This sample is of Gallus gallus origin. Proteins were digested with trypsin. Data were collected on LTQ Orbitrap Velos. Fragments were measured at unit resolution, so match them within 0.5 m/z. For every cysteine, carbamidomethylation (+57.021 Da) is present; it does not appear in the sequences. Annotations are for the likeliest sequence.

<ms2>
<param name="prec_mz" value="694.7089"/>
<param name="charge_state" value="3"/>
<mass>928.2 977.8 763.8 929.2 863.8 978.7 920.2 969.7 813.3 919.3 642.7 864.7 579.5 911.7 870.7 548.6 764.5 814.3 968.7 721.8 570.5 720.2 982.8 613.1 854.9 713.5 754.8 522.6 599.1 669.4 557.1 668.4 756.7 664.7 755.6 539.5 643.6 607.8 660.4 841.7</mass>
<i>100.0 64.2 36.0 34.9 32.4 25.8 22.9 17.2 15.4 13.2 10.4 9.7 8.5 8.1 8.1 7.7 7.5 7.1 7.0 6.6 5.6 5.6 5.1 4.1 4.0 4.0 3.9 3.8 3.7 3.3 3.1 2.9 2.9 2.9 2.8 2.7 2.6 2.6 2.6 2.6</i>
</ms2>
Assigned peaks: 713.5 [b13++] | 763.8 [y13++ or b14++] | 813.3 [y14++] | 863.8 [y15++] | 919.3 [y16-H2O++ or y16-NH3++] | 928.2 [y16++] | 977.8 [y17++]
What it could be: {"KVETVSTLEMHVATQRPR": 0.99}
Chemical formula: C88H152N28O28S; Calculated monoisotopic mass: 2081.1052 Da; Precursor error: -0.1 ppm; Cleavages seen: 5 of 17; Protein: Marker of proliferation Ki-67 (MKI67, A0A8V0XI12); Location: 1574-1591; Protein's organism: Gallus gallus